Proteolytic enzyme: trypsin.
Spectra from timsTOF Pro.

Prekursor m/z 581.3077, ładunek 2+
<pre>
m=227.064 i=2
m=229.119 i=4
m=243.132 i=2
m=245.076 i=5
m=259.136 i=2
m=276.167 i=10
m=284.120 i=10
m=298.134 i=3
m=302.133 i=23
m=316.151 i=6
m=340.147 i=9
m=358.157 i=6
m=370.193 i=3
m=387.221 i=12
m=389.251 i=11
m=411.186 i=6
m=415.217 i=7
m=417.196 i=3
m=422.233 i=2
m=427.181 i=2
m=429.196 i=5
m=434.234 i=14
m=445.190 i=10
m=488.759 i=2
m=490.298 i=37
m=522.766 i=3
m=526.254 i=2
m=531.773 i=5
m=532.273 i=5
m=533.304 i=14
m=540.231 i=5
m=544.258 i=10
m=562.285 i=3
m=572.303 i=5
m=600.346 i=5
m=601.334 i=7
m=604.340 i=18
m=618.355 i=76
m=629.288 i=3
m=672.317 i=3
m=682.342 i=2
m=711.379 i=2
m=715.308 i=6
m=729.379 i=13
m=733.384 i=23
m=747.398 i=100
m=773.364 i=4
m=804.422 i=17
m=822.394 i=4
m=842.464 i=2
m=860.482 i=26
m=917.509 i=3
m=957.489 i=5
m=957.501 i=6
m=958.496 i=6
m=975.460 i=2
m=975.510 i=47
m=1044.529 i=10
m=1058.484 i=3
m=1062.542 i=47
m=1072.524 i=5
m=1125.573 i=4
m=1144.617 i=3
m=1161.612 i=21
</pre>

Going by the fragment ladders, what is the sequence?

Precursor neutral mass is 1160.601 Da (m/z 581.3077, charge state 2+).

Take water plus a proton (19.018) as the start and read the y series from the C-terminus:
y2 276.167: +257.149 = a gap that could be E + K, or R + T
y3 389.251: +113.084 = L/I
y4 490.298: +101.047 = T
y5 618.355: +128.057 = Q
y6 747.398: +129.043 = E
y7 860.482: +113.084 = L/I
y8 975.510: +115.028 = D
y9 1062.542: +87.032 = S
From the last y ion to the intact peptide (MH+): 99.07 = V

Series: b; read from: N-terminus; start: a proton (1.007):
b(n) 302.133: +301.126 = a gap that could be D + W
b(n) 415.217: +113.084 = L/I
b(n) 544.258: +129.041 = E
b(n) 672.317: +128.059 = Q
b(n) 773.364: +101.047 = T
The last b ion falls 370.23 short of MH+ minus water, which corresponds to an unassigned stretch

That gives VSDLEQTL[257.149]; these steps do not settle the rest. Each L may be isoleucine.

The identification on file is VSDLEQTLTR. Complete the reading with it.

The gap of 257.149 is TR, calculated 257.149.
Calculated mass 1160.604 Da; observed 1160.601 Da.

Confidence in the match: very high
Marked peaks: int. DL (229.119) | int. LE (243.132) | y2-NH3+ (259.136) | y2+ (276.167) | b3-H2O+ (284.120) | b3+ (302.133) | int. SDL (316.151) | a4+ (387.221) | y3+ (389.251) | b4+ (415.217) | y7-NH3++ (422.233) | int. SDLE (445.190) | y4+ (490.298) | y9-H2O++ (522.766) | b5-H2O+ (526.254) | y9++ (531.773) | y9++ 13C (532.273) | b5+ (544.258) | p-H2O++ (572.303) | y5-H2O+ (600.346) | y5-NH3+ (601.334) | y5+ (618.355) | b6+ (672.317) | y6-H2O+ (729.379) | y6+ (747.398) | b7+ (773.364) | y7-H2O+ (842.464) | y7+ (860.482) | y8-H2O+ (957.501) | y8+ (975.510) | y9-H2O+ (1044.529) | y9+ (1062.542) | p+ (1161.612)
Likely co-fragmented peptide: EDLAEAVSTAR (2+), giving b2+ (245.076) | b4+ (429.196) | y4+ (434.234) | y5+ (533.304) | y6+ (604.340) | y7+ (733.384) | y8+ (804.422) | y9+ (917.509)